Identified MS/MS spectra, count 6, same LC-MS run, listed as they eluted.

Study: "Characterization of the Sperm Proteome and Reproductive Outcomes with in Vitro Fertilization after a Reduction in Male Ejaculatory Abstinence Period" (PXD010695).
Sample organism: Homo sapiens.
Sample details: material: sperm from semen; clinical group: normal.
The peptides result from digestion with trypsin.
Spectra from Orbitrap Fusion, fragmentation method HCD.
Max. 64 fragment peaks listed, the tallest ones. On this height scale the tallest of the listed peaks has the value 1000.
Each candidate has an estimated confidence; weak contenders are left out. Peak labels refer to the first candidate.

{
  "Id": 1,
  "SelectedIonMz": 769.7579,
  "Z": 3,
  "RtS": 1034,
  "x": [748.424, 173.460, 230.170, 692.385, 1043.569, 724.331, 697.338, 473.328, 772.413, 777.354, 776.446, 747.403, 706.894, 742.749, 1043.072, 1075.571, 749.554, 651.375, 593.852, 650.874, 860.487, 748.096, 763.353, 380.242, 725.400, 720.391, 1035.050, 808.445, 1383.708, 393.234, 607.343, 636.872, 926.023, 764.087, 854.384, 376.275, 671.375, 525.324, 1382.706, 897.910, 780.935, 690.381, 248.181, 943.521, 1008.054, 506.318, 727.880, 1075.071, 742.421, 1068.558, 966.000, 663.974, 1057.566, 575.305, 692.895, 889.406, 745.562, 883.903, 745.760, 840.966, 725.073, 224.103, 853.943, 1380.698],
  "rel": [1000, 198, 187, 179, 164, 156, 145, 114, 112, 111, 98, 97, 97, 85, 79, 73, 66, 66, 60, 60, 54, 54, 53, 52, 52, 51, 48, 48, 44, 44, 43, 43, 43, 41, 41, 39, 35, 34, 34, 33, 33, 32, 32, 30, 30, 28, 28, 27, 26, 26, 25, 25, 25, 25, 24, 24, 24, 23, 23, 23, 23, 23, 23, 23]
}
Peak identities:
- 748.424: precursor-CH4SO 3+
- 230.170: intact tag
- 692.385: b4
- 473.328: y2
- 776.446: y10-CH4SO 2+
- 747.403: y5
- 651.375: b7 2+ 13C
- 593.852: b6 2+
- 650.874: b7 2+
- 860.487: y6
- 808.445: y10 2+
- 393.234: b1
- 764.087: precursor-NH3 3+
- 376.275: y1
- 525.324: b5 2+
- 780.935: b9 2+
- 690.381: y4
- 943.521: y7-CH4SO
- 506.318: b2
- 1057.566: y8-CH4SO
Top candidate: [TMT6plex]-YIADK[TMT6plex]HNM[Oxidation]LGGC[Carbamidomethyl]PK[TMT6plex], probability 99%
Modified residues: a TMT 6/10/11-plex tag on the N-terminus, a TMT 6/10/11-plex tag on K5, oxidation on M8, carbamidomethylation on C12 and a TMT 6/10/11-plex tag on K14; Precursor mass error: +1.5 ppm; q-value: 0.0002; Source protein: Glutathione S-transferase class-mu 26 kDa isozyme (P08515); Residues: 74-87; Residues whose order the peaks leave open: A3-D4, G11-C12

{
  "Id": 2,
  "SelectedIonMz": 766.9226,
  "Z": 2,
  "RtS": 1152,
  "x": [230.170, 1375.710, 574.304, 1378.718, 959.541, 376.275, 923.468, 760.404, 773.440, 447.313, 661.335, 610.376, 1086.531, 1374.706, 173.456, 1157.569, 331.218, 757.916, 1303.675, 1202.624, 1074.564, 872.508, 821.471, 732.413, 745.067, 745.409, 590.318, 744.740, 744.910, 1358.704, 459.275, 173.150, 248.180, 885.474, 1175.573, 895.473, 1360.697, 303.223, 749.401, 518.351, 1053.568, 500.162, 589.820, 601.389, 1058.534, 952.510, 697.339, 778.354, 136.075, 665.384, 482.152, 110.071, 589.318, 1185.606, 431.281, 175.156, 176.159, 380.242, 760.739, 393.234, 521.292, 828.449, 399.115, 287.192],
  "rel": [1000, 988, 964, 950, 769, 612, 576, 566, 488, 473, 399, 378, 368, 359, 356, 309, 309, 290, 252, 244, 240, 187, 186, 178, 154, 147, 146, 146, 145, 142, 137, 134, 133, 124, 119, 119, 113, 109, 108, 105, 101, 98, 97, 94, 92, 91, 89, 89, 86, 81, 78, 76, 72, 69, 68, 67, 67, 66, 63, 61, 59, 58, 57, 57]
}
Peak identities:
- 230.170: intact tag
- 574.304: b3
- 959.541: y6
- 376.275: y1
- 923.468: b6
- 760.404: b5
- 773.440: y4
- 447.313: y2
- 661.335: b4
- 610.376: y3
- 1086.531: b7
- 1157.569: b8
- 331.218: b1
- 757.916: precursor-H2O 2+
- 1202.624: y8
- 1074.564: y7
- 872.508: y5
- 732.413: a5
- 459.275: b2
- 895.473: a6
- 303.223: a1
- 1058.534: a7
- 136.075: immonium Y
- 1185.606: y8-NH3
- 431.281: a2
Top candidate: [TMT6plex]-TQDSVYYAK[TMT6plex], probability 99%
Modified residues: a TMT 6/10/11-plex tag on the N-terminus and a TMT 6/10/11-plex tag on K9; Precursor mass error: +1.2 ppm; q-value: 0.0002; Source protein: Doublecortin domain-containing protein 2C (DCDC2C, A8MYV0); Residues: 260-268; Residues whose order the peaks leave open: none

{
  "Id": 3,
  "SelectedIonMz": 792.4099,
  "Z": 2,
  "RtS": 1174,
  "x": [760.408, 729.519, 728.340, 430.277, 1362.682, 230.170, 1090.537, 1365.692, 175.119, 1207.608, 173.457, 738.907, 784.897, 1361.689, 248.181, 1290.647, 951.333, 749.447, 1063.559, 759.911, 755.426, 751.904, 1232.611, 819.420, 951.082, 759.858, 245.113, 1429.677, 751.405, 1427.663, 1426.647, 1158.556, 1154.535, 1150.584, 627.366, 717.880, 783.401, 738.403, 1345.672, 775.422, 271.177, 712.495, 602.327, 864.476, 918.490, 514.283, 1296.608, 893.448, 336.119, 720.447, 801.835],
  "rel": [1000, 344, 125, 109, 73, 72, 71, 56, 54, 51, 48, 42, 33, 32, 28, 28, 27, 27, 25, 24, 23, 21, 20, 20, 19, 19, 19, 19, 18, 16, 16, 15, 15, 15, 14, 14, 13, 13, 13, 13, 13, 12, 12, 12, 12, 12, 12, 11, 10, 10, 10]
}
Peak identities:
- 760.408: precursor-CH4SO 2+
- 430.277: y4
- 230.170: intact tag
- 1090.537: b9-CH4SO
- 175.119: y1
- 1207.608: y12
- 1063.559: y10
- 755.426: b6-CH4SO
- 1232.611: b11-CH4SO
- 819.420: b6
- 1154.535: b9
- 1150.584: y11
- 627.366: b5-CH4SO
- 783.401: precursor-H2O 2+
- 271.177: y2-NH3
- 602.327: y6
- 918.490: b7-CH4SO
- 514.283: b4-CH4SO
- 1296.608: b11
- 893.448: y8
Top candidate: [TMT6plex]-M[Oxidation]GSGIQYGDAALR, probability 90%
Modified residues: a TMT 6/10/11-plex tag on the N-terminus and oxidation on M1; Precursor mass error: +4.8 ppm; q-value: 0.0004; Source protein: Ras-related protein Rab-4A (RAB4A, P20338); Residues: 188-200; Residues whose order the peaks leave open: G4-I5, G8-D9

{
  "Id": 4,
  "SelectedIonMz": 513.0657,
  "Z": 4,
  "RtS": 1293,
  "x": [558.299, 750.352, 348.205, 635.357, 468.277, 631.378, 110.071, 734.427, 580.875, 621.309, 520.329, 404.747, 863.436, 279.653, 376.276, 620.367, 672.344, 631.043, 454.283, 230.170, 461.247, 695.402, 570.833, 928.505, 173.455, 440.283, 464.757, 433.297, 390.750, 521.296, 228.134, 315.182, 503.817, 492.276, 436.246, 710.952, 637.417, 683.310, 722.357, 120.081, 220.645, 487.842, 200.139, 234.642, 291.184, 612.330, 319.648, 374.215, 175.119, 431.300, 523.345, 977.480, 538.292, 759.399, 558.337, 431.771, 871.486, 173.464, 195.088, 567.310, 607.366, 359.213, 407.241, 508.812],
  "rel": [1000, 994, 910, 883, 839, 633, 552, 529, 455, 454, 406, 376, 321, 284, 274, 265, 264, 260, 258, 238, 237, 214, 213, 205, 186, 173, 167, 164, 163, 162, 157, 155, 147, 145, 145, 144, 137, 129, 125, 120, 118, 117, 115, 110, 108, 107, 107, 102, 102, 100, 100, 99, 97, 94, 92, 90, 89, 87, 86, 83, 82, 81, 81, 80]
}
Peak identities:
- 580.875: y6 2+
- 376.276: y1
- 230.170: intact tag
- 315.182: b3 2+
- 710.952: y8 2+
- 637.417: y7 2+
- 120.081: immonium F
- 487.842: y4 2+
- 612.330: b3-NH3
- 431.300: y3 2+
- 538.292: b7 2+
- 759.399: b4-NH3
- 508.812: precursor-NH3 4+
Top candidate: [TMT6plex]-RNEFLGELQK[TMT6plex]K[TMT6plex], probability 99%
Modified residues: a TMT 6/10/11-plex tag on the N-terminus, a TMT 6/10/11-plex tag on K10 and a TMT 6/10/11-plex tag on K11; Precursor mass error: -0.7 ppm; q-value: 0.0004; Residues whose order the peaks leave open: R1-E3, G6-E7, Q9-K10

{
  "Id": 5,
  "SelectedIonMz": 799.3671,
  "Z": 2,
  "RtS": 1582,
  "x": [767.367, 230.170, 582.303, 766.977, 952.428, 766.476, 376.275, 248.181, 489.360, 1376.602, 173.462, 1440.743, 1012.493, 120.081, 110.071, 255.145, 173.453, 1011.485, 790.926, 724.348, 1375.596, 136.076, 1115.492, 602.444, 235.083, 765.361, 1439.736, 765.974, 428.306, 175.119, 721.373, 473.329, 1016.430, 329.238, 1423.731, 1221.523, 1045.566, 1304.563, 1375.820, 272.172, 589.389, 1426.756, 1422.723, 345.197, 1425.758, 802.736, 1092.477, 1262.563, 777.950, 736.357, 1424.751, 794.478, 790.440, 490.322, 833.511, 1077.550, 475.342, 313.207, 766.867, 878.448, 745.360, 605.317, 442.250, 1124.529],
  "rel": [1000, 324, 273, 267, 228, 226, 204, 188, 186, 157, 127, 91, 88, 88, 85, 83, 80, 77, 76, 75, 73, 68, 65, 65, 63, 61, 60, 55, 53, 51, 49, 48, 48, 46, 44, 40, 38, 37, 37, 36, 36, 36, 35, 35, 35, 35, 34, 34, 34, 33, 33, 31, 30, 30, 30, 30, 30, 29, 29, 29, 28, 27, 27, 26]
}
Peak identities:
- 767.367: precursor-CH4SO 2+
- 230.170: intact tag
- 582.303: y4
- 952.428: b6-CH4SO
- 120.081: immonium F
- 255.145: y2-NH3
- 136.076: immonium Y
- 1115.492: b7-CH4SO
- 175.119: y1
- 1016.430: b6
- 1221.523: y9
- 272.172: y2
- 1092.477: y8
- 1262.563: b8-CH4SO
- 736.357: b4-CH4SO
- 605.317: b3-CH4SO
- 442.250: b2-CH4SO
Top candidate: [TMT6plex]-M[Oxidation]EYMTDYFPR, probability 90%
Modified residues: a TMT 6/10/11-plex tag on the N-terminus and oxidation on M1; Precursor mass error: +2.6 ppm; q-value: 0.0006; Source protein: Ectonucleotide pyrophosphatase/phosphodiesterase family member 3 (ENPP3, O14638); Residues: 383-392; Residues whose order the peaks leave open: Y3-D6, Y7-F8
Likely co-fragmented peptide: [TMT6plex]-DYQELMNVK[TMT6plex] [z=2] - y1 376.275, y2 475.342, y3 589.389, b4 765.361, y5 833.511, b5 878.448

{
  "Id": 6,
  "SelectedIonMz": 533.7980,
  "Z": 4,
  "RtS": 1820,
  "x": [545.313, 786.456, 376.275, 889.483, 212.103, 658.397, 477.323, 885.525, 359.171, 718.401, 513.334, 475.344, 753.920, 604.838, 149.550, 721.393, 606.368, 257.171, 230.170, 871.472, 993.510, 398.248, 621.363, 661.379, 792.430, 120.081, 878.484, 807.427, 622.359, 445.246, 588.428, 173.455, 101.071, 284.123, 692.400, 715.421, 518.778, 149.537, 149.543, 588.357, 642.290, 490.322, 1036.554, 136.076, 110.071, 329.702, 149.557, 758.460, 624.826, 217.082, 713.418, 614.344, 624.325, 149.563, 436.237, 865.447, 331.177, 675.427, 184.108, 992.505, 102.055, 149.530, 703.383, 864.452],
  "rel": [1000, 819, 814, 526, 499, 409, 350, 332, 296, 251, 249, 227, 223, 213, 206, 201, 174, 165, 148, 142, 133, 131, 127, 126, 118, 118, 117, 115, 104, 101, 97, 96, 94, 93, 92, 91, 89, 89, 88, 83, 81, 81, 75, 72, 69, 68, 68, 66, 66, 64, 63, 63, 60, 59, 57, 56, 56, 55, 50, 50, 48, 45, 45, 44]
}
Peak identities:
- 545.313: b3
- 786.456: b5
- 376.275: y1
- 889.483: y6
- 212.103: int. PN
- 658.397: b4
- 477.323: y2
- 885.525: b6
- 359.171: int. PNF
- 721.393: y4
- 606.368: y3
- 230.170: intact tag
- 871.472: y6-H2O
- 792.430: y5
- 120.081: immonium F
- 445.246: y6 2+
- 101.071: immonium Q
- 284.123: int. PAD
- 518.778: y7 2+
- 588.357: y3-H2O
- 642.290: int. PNFPAD
- 1036.554: y7
- 758.460: a5
- 624.826: y9 2+ 13C
- 624.325: y9 2+
- 436.237: y6-H2O 2+
- 184.108: int. PN-CO
- 102.055: immonium E
- 703.383: y4-H2O
Top candidate: [TMT6plex]-SLDIQVPNFPADETK[TMT6plex], probability 99%
Modified residues: a TMT 6/10/11-plex tag on the N-terminus and a TMT 6/10/11-plex tag on K15; Precursor mass error: +2.9 ppm; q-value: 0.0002; Source protein: Glutamine--tRNA ligase (QARS1, P47897); Residues: 587-601; Residues whose order the peaks leave open: S1-D3, P7-N8